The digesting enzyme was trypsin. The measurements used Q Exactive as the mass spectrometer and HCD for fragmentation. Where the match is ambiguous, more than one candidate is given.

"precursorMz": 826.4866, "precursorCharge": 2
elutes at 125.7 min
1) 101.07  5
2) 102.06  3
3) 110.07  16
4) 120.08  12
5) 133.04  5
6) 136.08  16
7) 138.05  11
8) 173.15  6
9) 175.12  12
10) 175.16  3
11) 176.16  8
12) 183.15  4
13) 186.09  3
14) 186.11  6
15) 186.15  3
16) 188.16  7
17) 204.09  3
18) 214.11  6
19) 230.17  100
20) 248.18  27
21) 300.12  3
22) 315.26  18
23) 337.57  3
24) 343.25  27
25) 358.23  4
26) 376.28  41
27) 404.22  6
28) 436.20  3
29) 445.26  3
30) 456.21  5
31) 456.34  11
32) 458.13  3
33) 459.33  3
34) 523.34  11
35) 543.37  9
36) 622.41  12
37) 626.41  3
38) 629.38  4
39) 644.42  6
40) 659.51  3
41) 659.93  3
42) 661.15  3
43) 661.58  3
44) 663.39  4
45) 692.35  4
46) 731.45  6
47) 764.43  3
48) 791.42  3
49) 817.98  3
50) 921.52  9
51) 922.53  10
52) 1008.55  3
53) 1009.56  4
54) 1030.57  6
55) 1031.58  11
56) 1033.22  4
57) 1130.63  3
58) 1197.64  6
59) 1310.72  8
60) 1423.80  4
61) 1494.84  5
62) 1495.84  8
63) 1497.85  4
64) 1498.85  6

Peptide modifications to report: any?
Yes, it bears a TMT 6/10/11-plex tag on the N-terminus and a TMT 6/10/11-plex tag on K11.

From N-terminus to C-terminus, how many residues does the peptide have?
11 residues.

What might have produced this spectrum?
(tmt)-ILSTSPSDVFK(tmt) (firm)

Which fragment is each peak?
120.08 [Imm-F] | 230.17 [whole tag] | 300.12 [internal PSD] | 315.26 [a1] | 343.25 [b1] | 376.28 [y1] | 404.22 [y5-NH3++] | 456.34 [b2] | 523.34 [y2] | 543.37 [b3] | 622.41 [y3] | 626.41 [b4-H2O] | 644.42 [b4] | 731.45 [b5] | 921.52 [y6] | 922.53 [y6 M+1] | 1008.55 [y7] | 1030.57 [b8]

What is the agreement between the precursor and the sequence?
m/z (calc) = 826.4872; error = -0.7 ppm.

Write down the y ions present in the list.
y1, y2, y3, y6 and y7.